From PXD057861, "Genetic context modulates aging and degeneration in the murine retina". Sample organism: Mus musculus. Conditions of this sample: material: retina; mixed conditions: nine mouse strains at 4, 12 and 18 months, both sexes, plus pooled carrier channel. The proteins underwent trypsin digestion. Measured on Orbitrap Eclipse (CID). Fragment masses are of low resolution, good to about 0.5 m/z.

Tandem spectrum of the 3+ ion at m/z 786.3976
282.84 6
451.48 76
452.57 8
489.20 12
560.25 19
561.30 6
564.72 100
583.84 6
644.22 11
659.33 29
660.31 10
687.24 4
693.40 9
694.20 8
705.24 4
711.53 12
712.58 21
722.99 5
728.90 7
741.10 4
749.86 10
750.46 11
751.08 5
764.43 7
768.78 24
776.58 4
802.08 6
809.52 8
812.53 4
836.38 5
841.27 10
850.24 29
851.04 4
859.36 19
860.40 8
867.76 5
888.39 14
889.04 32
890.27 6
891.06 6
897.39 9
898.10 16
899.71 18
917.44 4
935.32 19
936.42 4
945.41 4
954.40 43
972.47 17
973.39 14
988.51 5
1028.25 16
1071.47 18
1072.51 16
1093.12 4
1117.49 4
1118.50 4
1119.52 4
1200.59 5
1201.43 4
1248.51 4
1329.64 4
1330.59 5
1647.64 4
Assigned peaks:
451.48 y1
282.84 y2²⁺
711.53 y3
812.53 y4
644.22 y8²⁺
693.40 y9²⁺
749.86 y10²⁺
850.24 y12²⁺
899.71 y13²⁺
935.32 y14²⁺
1028.25 y16²⁺
489.20 b4
560.25 b5
659.33 b6
859.36 b8
972.47 b9
1071.47 b10
1200.59 b11
1329.64 b12
897.39 b16²⁺
954.40 b17²⁺
741.10 y10-H2O²⁺
776.58 y11-H2O²⁺
764.43 b14-H2O²⁺
888.39 b16-H2O²⁺
452.57 y1+i
561.30 b5+i
660.31 b6+i
860.40 b8+i
1201.43 b11+i
Possible sequences:
1. [Acetyl]-MEGEAVEAIVEESETFIK[TMTpro]	99%
Modifications: acetylation on the N-terminus and a TMTpro tag on K18 | Mass error: +1.2 ppm | Intensity explained: 55% | Bonds covered: 13 of 17 | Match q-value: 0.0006 | Protein: Transcriptional repressor CTCF (Ctcf, Q61164) | Measured neutral mass: 2356.171 Da